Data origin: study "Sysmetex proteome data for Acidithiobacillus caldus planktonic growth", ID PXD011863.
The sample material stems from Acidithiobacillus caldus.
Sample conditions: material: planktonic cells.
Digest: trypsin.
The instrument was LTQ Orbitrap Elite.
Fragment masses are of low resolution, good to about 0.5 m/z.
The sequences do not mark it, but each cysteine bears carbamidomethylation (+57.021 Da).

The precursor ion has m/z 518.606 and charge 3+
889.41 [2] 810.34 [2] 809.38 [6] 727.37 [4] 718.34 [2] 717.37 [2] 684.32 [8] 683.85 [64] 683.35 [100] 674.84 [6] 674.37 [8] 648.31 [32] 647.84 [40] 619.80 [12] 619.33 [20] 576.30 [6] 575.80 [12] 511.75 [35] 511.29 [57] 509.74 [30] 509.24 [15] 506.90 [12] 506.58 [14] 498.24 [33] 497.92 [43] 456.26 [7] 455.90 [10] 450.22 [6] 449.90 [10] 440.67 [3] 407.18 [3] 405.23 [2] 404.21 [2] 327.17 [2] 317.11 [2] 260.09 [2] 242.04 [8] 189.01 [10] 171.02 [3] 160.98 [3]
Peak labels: 511.29 y10^2+ | 575.80 y11^2+ +E | 619.33 y12^2+ +S | 647.84 y13^2+ +G | 683.35 y14^2+ +A | 455.90 y14^3+ | 727.37 y15^2+ +S | 189.01 b2 +TS | 260.09 b3 +A | 317.11 b4 +G | 404.21 b5 +S | 674.37 y14-H2O^2+ | 171.02 b2-H2O | 242.04 b3-H2O | 160.98 a2
Suggested sequence: TSAGSEPAPVAPASRR
Match probability: 0.90
Elemental formula: C64H108N22O23; Share of listed intensity explained: 44%; Cleavages seen: 6 of 15; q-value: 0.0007; Protein: Carboxysome shell protein (BAE27_10680, A0A1E7YL28); Residues: 637-652; Observed mass: 1552.796 Da; Order not shown by the fragments: P7-R16